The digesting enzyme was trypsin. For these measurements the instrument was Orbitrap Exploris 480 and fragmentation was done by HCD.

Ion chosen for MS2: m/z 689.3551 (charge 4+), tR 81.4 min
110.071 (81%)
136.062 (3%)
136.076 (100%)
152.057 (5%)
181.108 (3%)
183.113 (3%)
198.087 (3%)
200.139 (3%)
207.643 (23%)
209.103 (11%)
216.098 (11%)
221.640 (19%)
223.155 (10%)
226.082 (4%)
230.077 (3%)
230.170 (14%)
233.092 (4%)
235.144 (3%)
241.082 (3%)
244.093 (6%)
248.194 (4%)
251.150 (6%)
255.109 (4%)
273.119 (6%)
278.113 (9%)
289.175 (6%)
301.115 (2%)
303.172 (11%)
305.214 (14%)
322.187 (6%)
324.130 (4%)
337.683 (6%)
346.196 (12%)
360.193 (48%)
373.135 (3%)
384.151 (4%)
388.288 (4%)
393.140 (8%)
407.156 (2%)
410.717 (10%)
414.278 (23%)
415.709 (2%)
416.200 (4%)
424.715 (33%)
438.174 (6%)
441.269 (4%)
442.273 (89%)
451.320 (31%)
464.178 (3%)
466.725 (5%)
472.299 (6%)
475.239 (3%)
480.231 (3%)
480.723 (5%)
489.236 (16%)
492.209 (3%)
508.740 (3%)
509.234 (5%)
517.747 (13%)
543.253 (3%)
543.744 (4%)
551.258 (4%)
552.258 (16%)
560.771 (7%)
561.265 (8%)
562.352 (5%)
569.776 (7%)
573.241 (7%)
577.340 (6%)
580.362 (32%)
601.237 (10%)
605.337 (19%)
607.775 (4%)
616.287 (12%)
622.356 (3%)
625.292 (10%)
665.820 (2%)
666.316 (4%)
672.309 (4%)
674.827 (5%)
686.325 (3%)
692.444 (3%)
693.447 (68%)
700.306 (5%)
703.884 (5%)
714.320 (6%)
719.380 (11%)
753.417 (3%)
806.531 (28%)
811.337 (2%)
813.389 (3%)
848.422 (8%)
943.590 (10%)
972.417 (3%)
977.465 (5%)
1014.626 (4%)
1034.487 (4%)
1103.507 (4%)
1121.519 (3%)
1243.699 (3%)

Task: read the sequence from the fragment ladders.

Precursor record: m/z 689.3551 | charge 4+ | neutral mass 2753.391 Da.

y series from the C-terminal end, starting value H2O + H+ (19.018):
y1 451.320: +432.302 = K(+304.21)
y2 580.362: +129.042 = E
y3 693.447: +113.085 = L/I
y4 806.531: +113.084 = L/I
y5 943.590: +137.059 = H
y6 1014.626: +71.036 = A
y8 1243.699: +229.073 = possibly D + N
Mass difference, last y ion to MH+: 1510.70 = residues left unassigned

b-ion ladder, read starting at the N-terminus, from a single proton (1.007):
b1 442.273: +441.266 = H with the terminal +304.21
b2 605.337: +163.064 = Y
b3 719.380: +114.043 = N
b4 848.422: +129.042 = E
b5 977.465: +129.043 = E
b6 1034.487: +57.022 = G
b7 1121.519: +87.032 = S

b 1121.519 plus y 1243.699 differs from the neutral mass plus two protons by 390.19 = residues left unassigned

That gives (tmtpro)-HYNEEGS<gap 390.19><gap 229.073>AHLLEK(tmtpro); these steps do not settle the rest. L is written for L/I.

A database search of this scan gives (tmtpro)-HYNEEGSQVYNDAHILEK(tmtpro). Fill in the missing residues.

Gap 390.19 -> QVY (390.190)
Gap 229.073 -> ND (229.070)
Whole peptide: calculated 2753.391 Da, measured 2753.391.

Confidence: 99%
Ions assigned: 110.071 is imm H | 136.076 is imm Y | 181.108 is int. AH-CO | 198.087 is int. SQ-H2O | 209.103 is int. AH | 216.098 is int. SQ | 221.640 is b1++ | 223.155 is int. HI-CO | 226.082 is int. NE-H2O | 230.077 is int. ND | 244.093 is int. NE | 251.150 is int. HI | 255.109 is int. GSQ-H2O | 273.119 is int. GSQ | 278.113 is int. YN | 301.115 is int. NDA | 303.172 is b2++ | 305.214 is whole tag | 322.187 is int. AHI | 324.130 is int. DAH | 360.193 is b3++ | 373.135 is int. NEE | 393.140 is int. YND | 407.156 is int. YNE | 414.278 is a1 | 415.709 is b4-H2O++ | 416.200 is b4-NH3++ | 424.715 is b4++ | 438.174 is int. NDAH | 442.273 is b1 | 451.320 is y1 | 464.178 is int. YNDA | 472.299 is y5++ | 480.231 is b5-H2O++ | 480.723 is b5-NH3++ | 489.236 is b5++ | 492.209 is int. VYND | 508.740 is b6-H2O++ | 509.234 is b6-NH3++ | 517.747 is b6++ | 552.258 is b7-H2O++ | 561.265 is b7++ | 562.352 is y2-H2O | 577.340 is a2 | 580.362 is y2 | 605.337 is b2 | 616.287 is b8-H2O++ | 622.356 is y8++ | 625.292 is b8++ | 665.820 is b9-H2O++ | 666.316 is b9-NH3++ | 674.827 is b9++ | 693.447 is y3 | 703.884 is y9++ | 719.380 is b3 | 753.417 is y10++ | 806.531 is y4 | 848.422 is b4 | 943.590 is y5 | 977.465 is b5 | 1014.626 is y6 | 1034.487 is b6 | 1103.507 is b7-H2O | 1121.519 is b7 | 1243.699 is y8